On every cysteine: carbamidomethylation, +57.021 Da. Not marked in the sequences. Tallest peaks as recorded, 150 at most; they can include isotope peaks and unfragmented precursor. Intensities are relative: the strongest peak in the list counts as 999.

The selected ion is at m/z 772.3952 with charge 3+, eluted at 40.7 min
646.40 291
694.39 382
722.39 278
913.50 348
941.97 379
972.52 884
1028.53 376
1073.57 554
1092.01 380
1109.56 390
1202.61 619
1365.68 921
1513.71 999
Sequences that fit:
#1 LFTADIAAFYETYYTNKGVK (90%)
Molecular formula: C110H159N23O32
Monoisotopic mass: 2314.1522 Da
Mass error: +5.0 ppm
Backbone bonds with an ion: 6 of 19
Neutral mass: 2314.164 Da
Labelled peaks:
  646.40 y6
  941.97 y16(2+)
  972.52 y8
  1073.57 y9
  1202.61 y10
  1365.68 y11

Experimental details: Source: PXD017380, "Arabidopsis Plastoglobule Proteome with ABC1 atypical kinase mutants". Material from Arabidopsis thaliana was analysed. The protease used was trypsin. The mass spectrometer used for acquisition was Q Exactive.